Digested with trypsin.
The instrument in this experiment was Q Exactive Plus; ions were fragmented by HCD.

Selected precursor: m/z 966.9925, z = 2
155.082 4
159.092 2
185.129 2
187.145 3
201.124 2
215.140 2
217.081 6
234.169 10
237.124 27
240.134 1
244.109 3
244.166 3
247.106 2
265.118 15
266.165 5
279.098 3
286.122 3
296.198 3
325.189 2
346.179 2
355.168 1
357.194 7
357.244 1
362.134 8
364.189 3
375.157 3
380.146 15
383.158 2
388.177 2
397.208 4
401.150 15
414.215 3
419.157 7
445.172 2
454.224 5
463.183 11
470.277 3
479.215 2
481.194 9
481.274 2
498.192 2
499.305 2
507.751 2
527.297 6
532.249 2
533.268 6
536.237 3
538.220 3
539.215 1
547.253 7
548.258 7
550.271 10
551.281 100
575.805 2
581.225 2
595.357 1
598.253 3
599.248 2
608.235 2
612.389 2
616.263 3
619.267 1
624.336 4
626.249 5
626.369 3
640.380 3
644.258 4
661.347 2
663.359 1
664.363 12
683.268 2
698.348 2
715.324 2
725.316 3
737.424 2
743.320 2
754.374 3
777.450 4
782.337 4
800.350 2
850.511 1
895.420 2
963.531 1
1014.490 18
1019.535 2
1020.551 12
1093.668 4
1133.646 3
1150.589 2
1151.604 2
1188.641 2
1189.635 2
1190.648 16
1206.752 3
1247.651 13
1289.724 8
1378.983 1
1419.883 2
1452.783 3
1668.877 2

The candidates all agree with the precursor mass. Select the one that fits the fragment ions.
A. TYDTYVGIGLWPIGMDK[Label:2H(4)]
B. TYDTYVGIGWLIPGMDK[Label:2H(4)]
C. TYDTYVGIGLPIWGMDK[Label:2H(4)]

TYDTYVGIGWLIPGMDK[Label:2H(4)], choice B.

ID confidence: confident, 99%
Peak assignments: 266.165 is y_2, 397.208 is y_3, 454.224 is y_4, 551.281 is y_5, 664.363 is y_6, 777.450 is y_7, 963.531 is y_8, 1020.551 is y_9, 1133.646 is y_10, 1190.648 is y_11, 1289.724 is y_12, 1452.783 is y_13, 1668.877 is y_15, 265.118 is b_2, 380.146 is b_3, 481.194 is b_4, 644.258 is b_5, 743.320 is b_6, 800.350 is b_7, 533.268 is y_5-H2O, 247.106 is b_2-H2O, 362.134 is b_3-H2O, 463.183 is b_4-H2O, 626.249 is b_5-H2O, 725.316 is b_6-H2O, 782.337 is b_7-H2O, 895.420 is b_8-H2O, 237.124 is a_2, 616.263 is a_5, 155.082 is internal PG, 217.081 is internal DT, 244.109 is internal GW, 279.098 is internal YD, 286.122 is internal PGM, 346.179 is internal TYV-H2O, 357.194 is internal IGW, 364.189 is internal TYV, 401.150 is internal PGMD, 414.215 is internal GIGW, 470.277 is internal IGWL, 479.215 is internal DTYV, 159.092 is imm. W